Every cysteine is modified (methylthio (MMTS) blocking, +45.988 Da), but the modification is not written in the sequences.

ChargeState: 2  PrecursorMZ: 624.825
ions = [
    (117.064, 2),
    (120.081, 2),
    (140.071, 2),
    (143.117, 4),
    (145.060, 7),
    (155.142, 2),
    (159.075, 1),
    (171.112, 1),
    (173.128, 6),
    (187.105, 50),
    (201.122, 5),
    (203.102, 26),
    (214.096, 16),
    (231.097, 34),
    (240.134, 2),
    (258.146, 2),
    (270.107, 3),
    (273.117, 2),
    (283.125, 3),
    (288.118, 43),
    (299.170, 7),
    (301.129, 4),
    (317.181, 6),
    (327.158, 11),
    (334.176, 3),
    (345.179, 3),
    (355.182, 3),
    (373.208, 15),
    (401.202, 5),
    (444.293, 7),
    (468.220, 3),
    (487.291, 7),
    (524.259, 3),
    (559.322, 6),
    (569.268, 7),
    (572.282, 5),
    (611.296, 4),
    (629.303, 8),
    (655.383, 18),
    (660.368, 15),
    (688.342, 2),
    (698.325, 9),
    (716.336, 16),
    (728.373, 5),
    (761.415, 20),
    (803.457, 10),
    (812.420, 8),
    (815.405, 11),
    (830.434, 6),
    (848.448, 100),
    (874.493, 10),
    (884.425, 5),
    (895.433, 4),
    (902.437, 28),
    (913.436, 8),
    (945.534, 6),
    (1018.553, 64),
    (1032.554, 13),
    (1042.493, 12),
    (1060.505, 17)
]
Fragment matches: y4 444.293; y5 +D 559.322; y6 +T 660.368; y7 +T 761.415; y8 +S 848.448; y10 +GI 1018.553; b2 +TE 231.097; b3 +G 288.118; b4 +I 401.202; y8-H2O 830.434; b3-H2O 270.107; a2 203.102; a4 373.208; internal GI-CO 143.117; internal GI 171.112; internal IS-CO 173.128; internal IS 201.122; internal GIS-H2O 240.134; internal GIS 258.146
Putative IDs:
#1 TEGISTTDIVGR	0.99
PTMs: none | Molecular formula: C51H89N15O21 | Explained intensity: 52% | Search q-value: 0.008 | Order not shown by the fragments: T1-E2, I9-R12

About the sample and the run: Proteins were proteolysed with trypsin. Which instrument? LTQ Orbitrap Elite.